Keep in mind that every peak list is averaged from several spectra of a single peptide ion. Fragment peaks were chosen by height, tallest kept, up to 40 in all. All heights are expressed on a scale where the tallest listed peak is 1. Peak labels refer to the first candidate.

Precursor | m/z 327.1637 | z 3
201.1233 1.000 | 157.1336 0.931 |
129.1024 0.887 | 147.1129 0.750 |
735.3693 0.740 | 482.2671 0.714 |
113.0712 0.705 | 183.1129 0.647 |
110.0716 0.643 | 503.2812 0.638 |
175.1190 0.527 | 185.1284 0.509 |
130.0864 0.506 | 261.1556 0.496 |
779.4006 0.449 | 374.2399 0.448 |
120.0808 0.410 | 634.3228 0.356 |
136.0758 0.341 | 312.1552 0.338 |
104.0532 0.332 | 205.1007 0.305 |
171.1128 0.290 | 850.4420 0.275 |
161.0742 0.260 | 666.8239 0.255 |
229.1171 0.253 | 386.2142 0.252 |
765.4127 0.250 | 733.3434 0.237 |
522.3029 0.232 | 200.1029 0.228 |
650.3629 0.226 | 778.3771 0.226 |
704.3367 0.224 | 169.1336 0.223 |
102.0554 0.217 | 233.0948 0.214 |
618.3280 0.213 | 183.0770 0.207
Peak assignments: a1 (102.06) | imm. M (104.05) | y1-H2O (129.10) | y1-NH3 (130.09) | y1 (147.11) | a2 (201.12) | b2 (229.12) | y3 (261.16) | b3-H2O (312.16) | y4 (374.24) | y5 (503.28) | y8 (850.44)
Candidate sequences:
#1 EVTM(ox)ELGGK - 0.99
Monoisotopic mass: 978.4692 Da
Share of listed intensity explained: 36%
Source protein: Betaine aldehyde dehydrogenase (betB, P17445)
Species: Escherichia coli

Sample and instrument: The sample was sourced from Escherichia coli. Fragmented using HCD.